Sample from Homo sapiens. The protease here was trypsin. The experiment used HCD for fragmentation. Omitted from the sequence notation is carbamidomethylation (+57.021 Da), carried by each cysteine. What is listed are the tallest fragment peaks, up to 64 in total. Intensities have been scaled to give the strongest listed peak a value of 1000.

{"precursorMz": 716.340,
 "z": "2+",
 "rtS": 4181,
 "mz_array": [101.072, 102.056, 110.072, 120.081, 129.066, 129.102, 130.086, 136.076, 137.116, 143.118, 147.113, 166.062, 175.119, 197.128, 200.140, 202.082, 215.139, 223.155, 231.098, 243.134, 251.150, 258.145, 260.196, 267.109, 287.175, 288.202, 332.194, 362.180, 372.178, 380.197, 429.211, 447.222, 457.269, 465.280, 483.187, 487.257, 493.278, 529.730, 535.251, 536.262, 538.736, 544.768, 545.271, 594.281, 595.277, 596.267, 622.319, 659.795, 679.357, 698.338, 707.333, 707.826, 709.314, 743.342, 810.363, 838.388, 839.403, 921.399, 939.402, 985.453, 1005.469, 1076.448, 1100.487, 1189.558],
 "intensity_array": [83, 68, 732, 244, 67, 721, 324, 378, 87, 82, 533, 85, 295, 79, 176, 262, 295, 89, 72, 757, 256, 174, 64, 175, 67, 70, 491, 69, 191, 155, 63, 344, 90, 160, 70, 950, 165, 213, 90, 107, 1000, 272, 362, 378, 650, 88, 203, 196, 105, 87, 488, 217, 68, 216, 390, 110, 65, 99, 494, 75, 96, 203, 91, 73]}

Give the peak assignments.
mz,ion
147.113,y1 +K
332.194,y3 +GQ
447.222,y4 +N(+0.98)
594.281,y5 +F
709.314,y6 +D
810.363,y7 +T
939.402,y8 +E
1076.448,y9 +H
538.736,y9^2
1189.558,y10 +L
595.277,y10^2
659.795,y11^2 +E
243.134,b2 +IE
493.278,b4 +LH
622.319,b5 +E
838.388,b7 +TD
985.453,b8 +F
1100.487,b9 +N(+0.98)
129.102,y1-H2O
130.086,y1-NH3
258.145,y2-NH3
429.211,y4-H2O
921.399,y8-H2O
529.730,y9-H2O^2
215.139,a2
465.280,a4
707.333,precursor-H2O^2
707.826,precursor-NH3^2
223.155,int(LH-CO)
231.098,int(ET)
251.150,int(LH)
267.109,int(HE)
483.187,int(HETD)
101.072,imm. Q
102.056,imm. E
110.072,imm. H
120.081,imm. F

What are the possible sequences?
IELHETDFN(+0.98)GQK (prob. 99%)

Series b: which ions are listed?
b2, b4, b5, b7, b8 and b9.

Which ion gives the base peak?
m/z 538.736 represents y9^2, namely the last 9 residues (HETDFNGQK), charge 2+.

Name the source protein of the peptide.
Calcipressin-3 (RCAN3, Q9UKA8), residues 105 to 116.